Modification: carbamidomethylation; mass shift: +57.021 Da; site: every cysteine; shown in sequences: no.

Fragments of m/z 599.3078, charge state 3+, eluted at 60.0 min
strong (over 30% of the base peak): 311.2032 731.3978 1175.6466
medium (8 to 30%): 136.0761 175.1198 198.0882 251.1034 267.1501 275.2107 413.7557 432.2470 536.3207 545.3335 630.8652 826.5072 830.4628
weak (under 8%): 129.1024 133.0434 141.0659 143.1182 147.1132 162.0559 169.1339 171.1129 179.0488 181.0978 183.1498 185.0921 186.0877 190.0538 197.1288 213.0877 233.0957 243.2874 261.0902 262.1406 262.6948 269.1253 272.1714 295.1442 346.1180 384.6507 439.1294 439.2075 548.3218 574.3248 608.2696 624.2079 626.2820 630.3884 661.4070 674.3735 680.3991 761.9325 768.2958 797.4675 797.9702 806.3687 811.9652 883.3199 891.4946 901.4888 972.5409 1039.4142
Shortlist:
  FFETTPTAAVGEIGLDK	99%
Modified residues: none
Elemental formula: C82H126N18O27
Error: -1.3 ppm
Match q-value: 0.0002
Order not fixed by the main ion series: E3-T5, P6-T7, G14-L15
Assignments:
mz,ion
129.1024,y1-H2O
147.1132,y1
262.1406,y2
267.1501,a2
295.1442,b2
432.2470,y4
545.3335,y5
608.2696,b5-H2O
626.2820,b5
674.3735,y6
731.3978,y7
806.3687,b7-H2O
830.4628,y8
901.4888,y9
972.5409,y10

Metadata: Conditions of this sample: organism: Arabidopsis thaliana; strain: Columbia; material: submerged culture medium; genotype: wild type; medium: B5 liquid medium with 1% sucrose; extract: Lys-C/trypsin digest. The proteins had been digested by trypsin. Fragmentation by HCD; spectra measured on Q Exactive.